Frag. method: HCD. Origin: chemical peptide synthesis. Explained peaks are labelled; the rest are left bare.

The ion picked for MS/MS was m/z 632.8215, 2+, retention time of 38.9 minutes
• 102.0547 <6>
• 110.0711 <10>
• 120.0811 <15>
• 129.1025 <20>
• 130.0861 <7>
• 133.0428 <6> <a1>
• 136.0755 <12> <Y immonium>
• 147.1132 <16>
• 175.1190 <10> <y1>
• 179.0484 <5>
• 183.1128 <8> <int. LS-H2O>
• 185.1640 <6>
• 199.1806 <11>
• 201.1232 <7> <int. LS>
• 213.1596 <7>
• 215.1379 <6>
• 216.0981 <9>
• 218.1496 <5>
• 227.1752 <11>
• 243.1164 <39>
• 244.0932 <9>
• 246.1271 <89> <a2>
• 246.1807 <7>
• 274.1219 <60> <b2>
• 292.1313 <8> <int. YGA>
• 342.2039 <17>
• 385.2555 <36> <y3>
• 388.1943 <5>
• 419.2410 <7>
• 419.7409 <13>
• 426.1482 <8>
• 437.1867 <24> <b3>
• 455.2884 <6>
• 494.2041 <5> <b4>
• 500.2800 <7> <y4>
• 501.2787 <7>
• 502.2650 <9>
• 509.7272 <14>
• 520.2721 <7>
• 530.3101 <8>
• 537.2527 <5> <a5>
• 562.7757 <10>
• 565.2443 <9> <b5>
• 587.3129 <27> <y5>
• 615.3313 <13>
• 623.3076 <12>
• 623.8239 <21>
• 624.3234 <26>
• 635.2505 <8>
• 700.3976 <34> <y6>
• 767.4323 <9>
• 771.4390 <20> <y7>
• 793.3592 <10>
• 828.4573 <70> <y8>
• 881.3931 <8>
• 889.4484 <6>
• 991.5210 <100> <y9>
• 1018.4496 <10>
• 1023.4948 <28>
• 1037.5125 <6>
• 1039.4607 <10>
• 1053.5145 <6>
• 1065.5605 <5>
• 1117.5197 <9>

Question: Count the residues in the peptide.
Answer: It has 11 residues.

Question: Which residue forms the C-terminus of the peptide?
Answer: That is arginine (R).

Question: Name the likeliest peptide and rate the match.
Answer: C[+57.0215]LYGALSDPIR
Assignment confidence: almost certain, 99%
Close rivals: none

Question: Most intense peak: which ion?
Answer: The ion y9 gives the peak at m/z 991.5210; it corresponds to the last 9 residues (YGALSDPIR), charge 1+.